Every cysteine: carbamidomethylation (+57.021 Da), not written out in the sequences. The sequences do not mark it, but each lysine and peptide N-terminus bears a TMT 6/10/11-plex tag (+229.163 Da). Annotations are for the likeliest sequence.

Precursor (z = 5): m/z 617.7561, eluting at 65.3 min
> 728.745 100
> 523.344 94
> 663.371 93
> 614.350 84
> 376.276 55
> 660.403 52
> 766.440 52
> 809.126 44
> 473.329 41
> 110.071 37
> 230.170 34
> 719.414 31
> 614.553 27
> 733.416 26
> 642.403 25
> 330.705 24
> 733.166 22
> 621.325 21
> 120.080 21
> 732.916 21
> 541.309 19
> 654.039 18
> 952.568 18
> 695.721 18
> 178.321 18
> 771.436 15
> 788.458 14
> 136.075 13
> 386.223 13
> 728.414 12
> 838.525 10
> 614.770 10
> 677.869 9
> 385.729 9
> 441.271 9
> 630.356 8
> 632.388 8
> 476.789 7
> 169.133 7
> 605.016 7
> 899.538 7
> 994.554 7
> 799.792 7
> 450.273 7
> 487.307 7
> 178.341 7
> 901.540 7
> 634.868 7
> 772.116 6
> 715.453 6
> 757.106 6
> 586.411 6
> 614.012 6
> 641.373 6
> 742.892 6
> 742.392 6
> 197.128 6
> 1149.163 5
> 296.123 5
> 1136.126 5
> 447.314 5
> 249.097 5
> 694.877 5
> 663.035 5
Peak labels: {"376.276": "y1 +K", "523.344": "y2 +F", "660.403": "y3 +H", "330.705": "y3++", "788.458": "y4 +Q", "901.540": "y5 +I", "441.271": "b3++ +MYK", "952.568": "b4 +A", "476.789": "b4++", "541.309": "b5++ +E", "621.325": "b6++ +C", "677.869": "b7++ +L", "742.392": "b8++ +E", "614.350": "b9+++ +K", "994.554": "b10++ +F", "663.371": "b10+++", "695.721": "b11+++ +P", "728.745": "b12+++ +V", "1149.163": "b13++ +I", "766.440": "b13+++", "809.126": "b14+++ +Q", "771.436": "y4-NH3", "386.223": "y4-NH3++", "169.133": "int(PV-CO)", "197.128": "int(PV)", "487.307": "int(EK)", "110.071": "imm. H", "120.080": "imm. F", "136.075": "imm. Y", "230.170": "cleaved tag", "742.892": "b8++ 13C"}
Putative peptide: MYKAECLEKFPVIQHFK
Reliability: almost certain
Next best: none close
Mods: only the fixed ones
Theoretical neutral mass: 3083.7476 Da
Intensity explained: 70%
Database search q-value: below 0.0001
Taxon: Homo sapiens
Residues whose order the peaks leave open: M1-K3

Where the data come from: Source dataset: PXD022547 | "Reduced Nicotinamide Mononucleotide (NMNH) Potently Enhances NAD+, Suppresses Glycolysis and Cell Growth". The biological source of the sample is Homo sapiens. Conditions of this sample: material: cultured cells. Protein cleavage by trypsin. How were the spectra acquired? On Orbitrap Fusion Lumos, using HCD.